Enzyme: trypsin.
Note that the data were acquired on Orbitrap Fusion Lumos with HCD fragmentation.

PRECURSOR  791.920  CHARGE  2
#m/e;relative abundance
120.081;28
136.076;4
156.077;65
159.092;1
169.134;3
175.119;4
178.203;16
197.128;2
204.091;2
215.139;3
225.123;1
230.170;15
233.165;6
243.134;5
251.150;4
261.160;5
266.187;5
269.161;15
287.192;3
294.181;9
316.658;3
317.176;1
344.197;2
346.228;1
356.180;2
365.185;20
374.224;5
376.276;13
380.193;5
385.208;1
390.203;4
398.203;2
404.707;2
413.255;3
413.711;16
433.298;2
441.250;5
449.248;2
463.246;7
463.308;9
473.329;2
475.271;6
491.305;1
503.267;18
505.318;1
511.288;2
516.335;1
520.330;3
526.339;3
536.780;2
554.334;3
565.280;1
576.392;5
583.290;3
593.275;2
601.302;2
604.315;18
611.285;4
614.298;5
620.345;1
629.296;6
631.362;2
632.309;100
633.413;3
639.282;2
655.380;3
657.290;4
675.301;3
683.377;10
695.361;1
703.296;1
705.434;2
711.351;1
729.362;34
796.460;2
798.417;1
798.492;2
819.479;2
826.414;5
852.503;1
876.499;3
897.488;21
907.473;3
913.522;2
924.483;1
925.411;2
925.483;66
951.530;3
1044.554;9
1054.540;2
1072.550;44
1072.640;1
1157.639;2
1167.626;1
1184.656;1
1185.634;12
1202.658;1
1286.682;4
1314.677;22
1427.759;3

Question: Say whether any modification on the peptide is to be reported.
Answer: Affirmative: a TMT 6/10/11-plex tag on the N-terminus.

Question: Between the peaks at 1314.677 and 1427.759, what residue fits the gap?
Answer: Observed difference: 113.082. Matching residue: leucine or isoleucine (L/I). Residue mass: 113.084.

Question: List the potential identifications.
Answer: [+229.1629]-GSEEPPVFLEIH (secure)

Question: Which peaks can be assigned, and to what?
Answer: b4 632.309, b7 925.483, y1 156.077, b8 1072.550, b5 729.362, F immonium 120.081, b10 1314.677, a7 897.488, b3 503.267, a4 604.315, y2 269.161, cleaved tag 230.170, b9 1185.634, int. PPVFLE 683.377, a8 1044.554, int. PPV 294.181, int. FL-CO 233.165, a3 475.271, int. PPVF 441.250, b4-H2O 614.298, b6 826.414, int. LE 243.134, b2 374.224, int. FL 261.160, y3-H2O 380.193, y2-H2O 251.150, a10 1286.682, int. FLE 390.203, y8 951.530, int. PV-CO 169.134, int. LE-CO 215.139, b1 287.192, b11 1427.759, b7-H2O 907.473, int. PPVFL 554.334, a9 1157.639, y3 398.203, y4 511.288, int. PVF 344.197, b8-H2O 1054.540, int. PV 197.128, b9-H2O 1167.626, a6 798.417, int. LE-H2O 225.123, b5-H2O 711.351, a2 346.228